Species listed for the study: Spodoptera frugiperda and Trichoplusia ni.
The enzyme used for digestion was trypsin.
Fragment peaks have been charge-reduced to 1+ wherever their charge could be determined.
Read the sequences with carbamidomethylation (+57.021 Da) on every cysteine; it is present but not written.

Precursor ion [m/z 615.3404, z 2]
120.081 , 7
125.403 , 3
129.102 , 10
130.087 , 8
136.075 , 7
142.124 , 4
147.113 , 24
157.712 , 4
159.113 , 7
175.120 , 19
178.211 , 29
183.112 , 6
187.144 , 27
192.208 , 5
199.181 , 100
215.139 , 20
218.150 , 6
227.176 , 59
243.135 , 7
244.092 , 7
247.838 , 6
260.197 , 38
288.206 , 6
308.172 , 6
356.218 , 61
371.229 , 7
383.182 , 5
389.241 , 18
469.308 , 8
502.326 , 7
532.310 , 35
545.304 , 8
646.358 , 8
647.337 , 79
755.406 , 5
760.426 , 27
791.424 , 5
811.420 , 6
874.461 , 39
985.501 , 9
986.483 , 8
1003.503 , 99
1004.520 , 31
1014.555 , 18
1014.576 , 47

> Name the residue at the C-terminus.
K (lysine).

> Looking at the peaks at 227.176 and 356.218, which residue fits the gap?
They sit 129.042 apart, and that matches glutamate (E) (residue mass 129.043).

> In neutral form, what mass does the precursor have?
Computed: 1228.666 Da. Method: (m/z − 1.00728) × 2.

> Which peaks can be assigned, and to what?
ion	m/z
a2	199.181
y10	1003.503
y7	647.337
b3	356.218
b2	227.176
y9	874.461
y6	532.310
y8	760.426
y1	147.113
internal LE-CO	215.139
y1-H2O	129.102
y10-H2O	985.501
y1-NH3	130.087
y10-NH3	986.483
internal LE	243.135
internal EN	244.092
y2	218.150

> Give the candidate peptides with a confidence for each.
LLENIDGGSLAK (high, 99%)

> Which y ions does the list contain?
y1, y2, y6, y7, y8, y9 and y10.

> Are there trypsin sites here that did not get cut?
No site was missed.

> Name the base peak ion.
It is a2 at m/z 199.181: the first 2 residues (LL), charge 1+, minus CO.

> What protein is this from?
Cyclin-dependent kinase 7 (LOC118274109, A0A2H1WGK9, Spodoptera frugiperda), residues 323 to 334 (not unique: other genes encoding it, 1).